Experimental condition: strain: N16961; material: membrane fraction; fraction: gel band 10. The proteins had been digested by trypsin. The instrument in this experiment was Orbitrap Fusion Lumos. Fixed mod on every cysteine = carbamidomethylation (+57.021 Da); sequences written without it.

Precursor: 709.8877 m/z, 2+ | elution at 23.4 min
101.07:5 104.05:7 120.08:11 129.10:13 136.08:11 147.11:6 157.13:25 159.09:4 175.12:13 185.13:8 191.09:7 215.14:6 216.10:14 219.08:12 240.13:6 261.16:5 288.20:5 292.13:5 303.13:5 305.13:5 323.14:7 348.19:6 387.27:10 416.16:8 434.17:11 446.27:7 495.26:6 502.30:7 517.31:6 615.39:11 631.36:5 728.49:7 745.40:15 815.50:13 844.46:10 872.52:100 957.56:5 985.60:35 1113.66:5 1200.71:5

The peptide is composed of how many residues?
Peptide length = 13 residues.

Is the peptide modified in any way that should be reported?
No, none.

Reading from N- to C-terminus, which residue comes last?
The residue is arginine (R).

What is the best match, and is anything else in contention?
MSSQIGSILDVIR
Probability correct: 99%

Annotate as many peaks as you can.
175.12 y1 +R, 288.20 y2 +I, 387.27 y3 +V, 502.30 y4 +D, 615.39 y5 +L, 815.50 y7 +SI, 872.52 y8 +G, 985.60 y9 +I, 1113.66 y10 +Q, 1200.71 y11 +S, 219.08 b2 +MS, 434.17 b4 +SQ, 416.16 b4-H2O, 191.09 a2, 216.10 internal SQ, 303.13 internal SSQ, 101.07 immonium Q, 104.05 immonium M

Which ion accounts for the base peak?
The signal at m/z 872.52 corresponds to y8, namely the last 8 residues (GSILDVIR), charge 1+.

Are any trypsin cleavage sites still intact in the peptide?
There are none.